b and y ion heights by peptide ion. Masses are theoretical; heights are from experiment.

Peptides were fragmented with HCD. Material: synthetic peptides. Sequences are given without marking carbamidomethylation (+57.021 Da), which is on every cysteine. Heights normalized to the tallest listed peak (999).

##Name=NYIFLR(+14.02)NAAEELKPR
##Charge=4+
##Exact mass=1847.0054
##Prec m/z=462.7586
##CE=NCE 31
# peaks
peak 486.612 / 999 = y12+++, peak 729.415 / 519 = y12++, peak 524.307 / 500 = y13+++, peak 272.172 / 280 = y2, peak 513.351 / 240 = y4
peak 655.881 / 230 = y11++, peak 437.589 / 220 = y11+++, peak 771.436 / 200 = y6, peak 642.393 / 190 = y5, peak 400.267 / 170 = y3
peak 257.179 / 120 = y4++, peak 399.895 / 120 = y10+++, peak 278.114 / 80 = b2, peak 321.700 / 70 = y5++, peak 578.661 / 70 = y14+++
peak 599.339 / 60 = y10++, peak 175.119 / 50 = y1, peak 421.740 / 50 = y7++, peak 386.222 / 40 = y6++, peak 391.198 / 40 = b3
peak 785.957 / 40 = y13++, peak 842.473 / 40 = y7, peak 514.280 / 30 = y9++, peak 457.259 / 20 = y8++

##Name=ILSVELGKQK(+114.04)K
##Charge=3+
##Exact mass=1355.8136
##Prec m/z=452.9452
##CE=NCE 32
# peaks
peak 565.830 / 999 = y9++, peak 702.426 / 689 = y5, peak 622.372 / 549 = y10++, peak 815.510 / 509 = y6, peak 944.552 / 330 = y7
peak 147.113 / 310 = y1, peak 472.780 / 290 = y7++, peak 522.314 / 250 = y8++, peak 227.175 / 220 = b2, peak 389.251 / 200 = y2
peak 408.259 / 200 = y6++, peak 517.309 / 190 = y3, peak 645.404 / 140 = y4, peak 351.716 / 50 = y5++, peak 542.318 / 40 = b5
peak 1043.621 / 30 = y8

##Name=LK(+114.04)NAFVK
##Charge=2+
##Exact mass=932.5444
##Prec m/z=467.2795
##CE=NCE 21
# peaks
peak 578.330 / 999 = y5, peak 787.446 / 629 = b6, peak 147.113 / 509 = y1, peak 820.468 / 340 = y6, peak 688.378 / 300 = b5
peak 356.229 / 280 = b2, peak 410.737 / 260 = y6++, peak 246.181 / 230 = y2, peak 464.287 / 110 = y4, peak 393.250 / 100 = y3
peak 470.272 / 100 = b3, peak 541.309 / 90 = b4